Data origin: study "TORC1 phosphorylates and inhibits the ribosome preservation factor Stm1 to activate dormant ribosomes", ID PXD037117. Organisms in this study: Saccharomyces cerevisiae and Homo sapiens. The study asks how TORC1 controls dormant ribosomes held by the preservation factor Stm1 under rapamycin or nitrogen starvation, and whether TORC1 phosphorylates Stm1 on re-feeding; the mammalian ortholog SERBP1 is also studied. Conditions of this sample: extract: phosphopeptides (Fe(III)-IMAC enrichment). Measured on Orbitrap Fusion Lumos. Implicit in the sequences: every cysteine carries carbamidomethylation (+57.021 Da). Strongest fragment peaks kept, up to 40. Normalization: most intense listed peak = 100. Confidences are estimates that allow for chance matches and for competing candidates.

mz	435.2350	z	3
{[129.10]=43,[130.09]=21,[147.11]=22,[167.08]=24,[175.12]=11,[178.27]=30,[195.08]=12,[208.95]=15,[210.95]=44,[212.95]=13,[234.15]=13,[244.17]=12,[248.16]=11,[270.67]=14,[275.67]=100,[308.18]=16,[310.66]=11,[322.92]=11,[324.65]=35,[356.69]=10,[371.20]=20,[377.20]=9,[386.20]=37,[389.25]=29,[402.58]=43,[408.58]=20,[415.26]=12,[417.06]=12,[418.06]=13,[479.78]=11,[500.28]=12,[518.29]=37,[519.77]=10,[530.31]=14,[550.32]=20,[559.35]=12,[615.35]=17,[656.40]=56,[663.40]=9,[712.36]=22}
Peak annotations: b5-H3PO4^2+ at 275.67, y6 at 656.40, prec-H3PO4^3+ at 402.58, y1-H2O at 129.10, b5^2+ at 324.65, y1 at 147.11, y1-NH3 at 130.09, b5-H3PO4 at 550.32, b10-H3PO4^2+ at 530.31, b4^2+ at 234.15, y5 at 559.35, b9-H3PO4^2+ at 479.78, y2 at 248.16, b9-H2O^2+ at 519.77
Best candidate: RGPRT[Phospho]PPITTK
Probability: 0.99
Next best: none found
Mods: phosphorylation on T5; Molecular formula: C53H95N18O18P; Precursor error: +1.7 ppm; Explained intensity: 47%; Bond coverage: 5 of 10; Precursor neutral mass: 1302.683 Da; Order taken from the database: R1-R4, P7-T9